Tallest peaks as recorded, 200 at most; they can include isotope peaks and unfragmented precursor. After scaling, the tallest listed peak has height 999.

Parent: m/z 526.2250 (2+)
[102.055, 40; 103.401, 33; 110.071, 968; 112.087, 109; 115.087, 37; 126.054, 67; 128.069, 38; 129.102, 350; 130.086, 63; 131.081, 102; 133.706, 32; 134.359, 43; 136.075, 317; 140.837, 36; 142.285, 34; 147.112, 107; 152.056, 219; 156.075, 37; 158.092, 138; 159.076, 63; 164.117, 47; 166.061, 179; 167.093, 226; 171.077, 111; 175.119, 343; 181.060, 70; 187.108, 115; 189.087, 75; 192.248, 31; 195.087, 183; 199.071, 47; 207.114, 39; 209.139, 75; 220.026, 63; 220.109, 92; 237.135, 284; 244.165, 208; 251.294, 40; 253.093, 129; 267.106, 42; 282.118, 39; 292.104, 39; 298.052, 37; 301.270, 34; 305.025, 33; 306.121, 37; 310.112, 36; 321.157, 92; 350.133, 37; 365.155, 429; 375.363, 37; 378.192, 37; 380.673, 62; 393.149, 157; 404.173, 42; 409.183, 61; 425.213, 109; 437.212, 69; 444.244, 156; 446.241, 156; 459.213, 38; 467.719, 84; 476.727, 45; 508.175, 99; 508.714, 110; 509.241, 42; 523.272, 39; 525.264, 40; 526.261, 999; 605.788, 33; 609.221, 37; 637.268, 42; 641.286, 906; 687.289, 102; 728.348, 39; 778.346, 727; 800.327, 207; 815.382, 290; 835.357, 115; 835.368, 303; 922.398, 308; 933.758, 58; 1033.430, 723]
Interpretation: ESGHDTSYR 99%
Monoisotopic mass: 1050.4367 Da; Precursor mass error: -1.1 ppm; Intensity explained: 45%; Bond coverage: 6 of 8; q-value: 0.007; Neutral mass: 1050.435 Da; Residues whose order the peaks leave open: D5-T6, S7-Y8
Fragment annotation: 175.119 (y1+ +R) | 425.213 (y3+ +SY) | 641.286 (y5+ +DT) | 778.346 (y6+ +H) | 835.368 (y7+ +G) | 922.398 (y8+ +S) | 158.092 (y1-NH3+) | 321.157 (y2-NH3+) | 380.673 (y6-H2O++) | 409.183 (y7-H2O++) | 199.071 (b2-H2O+) | 393.149 (b4-H2O+) | 508.175 (b5-H2O+) | 609.221 (b6-H2O+) | 102.055 (a1+) | 189.087 (a2+) | 167.093 (int GH-CO) | 195.087 (int GH) | 253.093 (int HD) | 282.118 (int SGH) | 310.112 (int GHD) | 110.071 (H immonium) | 112.087 (R-NH3 immonium) | 136.075 (Y immonium)

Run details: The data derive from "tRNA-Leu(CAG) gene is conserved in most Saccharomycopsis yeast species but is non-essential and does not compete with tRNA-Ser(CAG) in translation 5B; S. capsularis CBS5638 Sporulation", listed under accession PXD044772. Sample source (organism): Saccharomycopsis capsularis. Cells from sporulation plates (YM agar, 25°C, 24 days) lysed and digested with LysC/trypsin using the Preomics iST kit, with or without iST column fractionation; C18 nanoLC (60 or 180 min) on Q Exactive, data-dependent top-12 HCD. Experimental condition: strain: CBS5638; material: cells; treatment: sporulation; time: 24 days; medium: YM agar. Proteolytic enzyme: trypsin. The instrument in this experiment was Q Exactive. Where isotope peaks gave a fragment's charge, it was converted to its singly charged m/z.